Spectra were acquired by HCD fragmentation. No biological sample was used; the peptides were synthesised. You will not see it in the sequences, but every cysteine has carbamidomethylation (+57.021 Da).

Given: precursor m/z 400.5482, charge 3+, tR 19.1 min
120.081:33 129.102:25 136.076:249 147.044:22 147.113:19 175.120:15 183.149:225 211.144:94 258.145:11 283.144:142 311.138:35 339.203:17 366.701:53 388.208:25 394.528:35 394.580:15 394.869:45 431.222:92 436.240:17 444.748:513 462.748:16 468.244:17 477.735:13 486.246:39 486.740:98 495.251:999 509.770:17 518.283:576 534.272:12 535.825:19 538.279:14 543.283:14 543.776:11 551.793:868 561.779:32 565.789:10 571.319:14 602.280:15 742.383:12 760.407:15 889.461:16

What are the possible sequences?
PLQELCRQR (0.99)

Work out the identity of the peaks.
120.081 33 unassigned
129.102 25 unassigned
136.076 249 unassigned
147.044 22 unassigned
147.113 19 unassigned
175.120 15 y1+
183.149 225 a2+
211.144 94 b2+
258.145 11 unassigned
283.144 142 unassigned
311.138 35 unassigned
339.203 17 b3+
366.701 53 y5++
388.208 25 unassigned
394.528 35 unassigned
394.580 15 unassigned
394.869 45 precursor-NH3+++
431.222 92 y6++
436.240 17 unassigned
444.748 513 unassigned
462.748 16 unassigned
468.244 17 b4+
477.735 13 unassigned
486.246 39 y7-H2O++
486.740 98 y7-NH3++
495.251 999 y7++
509.770 17 unassigned
518.283 576 unassigned
534.272 12 unassigned
535.825 19 unassigned
538.279 14 unassigned
543.283 14 y8-NH3++
543.776 11 unassigned
551.793 868 y8++
561.779 32 unassigned
565.789 10 unassigned
571.319 14 unassigned
602.280 15 y4-NH3+
742.383 12 unassigned
760.407 15 unassigned
889.461 16 unassigned

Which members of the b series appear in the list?
b2, b3 and b4.

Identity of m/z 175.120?
The peak at m/z 175.120 comes from y1+, that is, the last residue (R), charge 1+.